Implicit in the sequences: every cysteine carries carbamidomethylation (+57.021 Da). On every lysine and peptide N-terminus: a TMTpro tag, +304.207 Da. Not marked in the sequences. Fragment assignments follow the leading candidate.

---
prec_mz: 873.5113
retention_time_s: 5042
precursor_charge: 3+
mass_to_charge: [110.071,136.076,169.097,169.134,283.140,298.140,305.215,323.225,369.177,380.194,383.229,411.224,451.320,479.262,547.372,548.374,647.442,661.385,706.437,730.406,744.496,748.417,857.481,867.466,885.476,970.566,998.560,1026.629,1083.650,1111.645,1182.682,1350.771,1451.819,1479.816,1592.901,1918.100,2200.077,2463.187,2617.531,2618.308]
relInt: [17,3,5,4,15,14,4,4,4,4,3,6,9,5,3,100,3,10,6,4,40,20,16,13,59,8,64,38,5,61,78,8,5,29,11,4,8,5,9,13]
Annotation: 110.07 imm(H) | 169.10 int. AP | 283.14 int. PGQ | 298.14 int. PAE | 305.22 cleaved tag | 369.18 int. APAE | 380.19 int. PGQP | 411.22 int. PAEI | 451.32 y1 | 479.26 int. PGQPV | 548.37 y2 | 647.44 y3 | 661.39 b3 | 730.41 b4-H2O | 744.50 y4 | 748.42 b4 | 857.48 a5 | 867.47 b5-H2O | 885.48 b5 | 970.57 y16-H2O²⁺ | 998.56 b6 | 1026.63 y7 | 1083.65 a7 | 1111.65 b7 | 1182.68 b8 | 1350.77 b10 | 1451.82 a11 | 1479.82 b11 | 1592.90 b12
ID: NLESHLLAPAEIPGQPVPK (secure)
Formula: C107[13C]14H198N26[15N]4O33 | Monoisotopic mass: 2617.5089 Da | Mass error: +1.2 ppm | Bonds covered: 13 of 18 | Taxon: Rattus norvegicus | Observed mass: 2617.512 Da | Order not shown by the fragments: N1-E3, P9-A10, P13-Q15

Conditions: The biological material was derived from Rattus norvegicus. Conditions of this sample: material: hippocampus; time: young adult (8 weeks old at start); tmt mix: ethanol gavage and water gavage rats; fraction: 4. The protease used was trypsin. Instrument for these spectra: Q Exactive HF.